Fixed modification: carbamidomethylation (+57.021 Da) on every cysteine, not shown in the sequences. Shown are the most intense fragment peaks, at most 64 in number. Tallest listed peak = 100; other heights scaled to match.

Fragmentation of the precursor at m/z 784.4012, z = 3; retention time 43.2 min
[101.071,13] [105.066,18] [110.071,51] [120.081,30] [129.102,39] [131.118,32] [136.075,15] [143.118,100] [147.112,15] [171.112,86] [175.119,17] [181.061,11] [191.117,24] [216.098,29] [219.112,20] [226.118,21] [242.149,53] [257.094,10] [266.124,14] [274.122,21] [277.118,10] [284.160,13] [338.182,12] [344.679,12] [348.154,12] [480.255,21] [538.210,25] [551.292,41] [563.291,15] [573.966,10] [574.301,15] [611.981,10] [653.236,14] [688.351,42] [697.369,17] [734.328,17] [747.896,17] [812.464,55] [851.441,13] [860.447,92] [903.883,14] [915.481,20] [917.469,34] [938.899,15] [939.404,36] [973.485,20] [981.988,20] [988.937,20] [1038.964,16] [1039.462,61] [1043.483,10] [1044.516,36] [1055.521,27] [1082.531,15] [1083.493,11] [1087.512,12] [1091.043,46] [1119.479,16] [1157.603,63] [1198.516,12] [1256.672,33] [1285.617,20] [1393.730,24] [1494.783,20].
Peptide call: AVAFQ[Deamidated]NPQTHVIENLHAAAYR
Posterior probability: 0.95
Modifications: deamidation on Q5; Chemical formula: C105H159N31O31; Calculated monoisotopic mass: 2350.1818 Da; Explained intensity: 65%; Cleavages seen: 16 of 20; Protein: Cytochrome b-c1 complex subunit 2, mitochondrial (UQCRC2, P22695); Location: 163-183
Annotated peaks: imm. Q (101.071), imm. H (110.071), imm. F (120.081), imm. Y (136.075), a2 (143.118), b2 (171.112), y1 (175.119), internal-AF-CO (191.117), internal-AF (219.112), internal-PQ (226.118), b3 (242.149), internal-FQ[Deamidated] (277.118), y2 (338.182), y6 2+ (344.679), internal-AFQ[Deamidated] (348.154), y4 (480.255), y5 (551.292), internal-PQTHV (563.291), y6 (688.351), y12 2+ (697.369), y13 2+ (747.896), y15-H2O 2+ (851.441), y15 2+ (860.447), y8 (915.481), y16 2+ (917.469), y17-NH3 2+ (973.485), y17 2+ (981.988), y9 (1044.516), y18 2+ (1055.521), y19-NH3 2+ (1082.531), y19 2+ (1091.043), y10 (1157.603), y11 (1256.672), y12 (1393.730), y13 (1494.783)

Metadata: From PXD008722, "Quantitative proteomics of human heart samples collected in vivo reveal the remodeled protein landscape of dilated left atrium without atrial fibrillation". Species of origin: Homo sapiens. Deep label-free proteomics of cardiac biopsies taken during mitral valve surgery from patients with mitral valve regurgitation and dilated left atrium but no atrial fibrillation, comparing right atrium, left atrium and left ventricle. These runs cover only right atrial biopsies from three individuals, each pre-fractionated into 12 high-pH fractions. Experimental condition: material: right atrium biopsy; clinical group: mitral valve regurgitation; fraction: 3. enzyme=trypsin. Note that the data were acquired on Q Exactive with HCD fragmentation.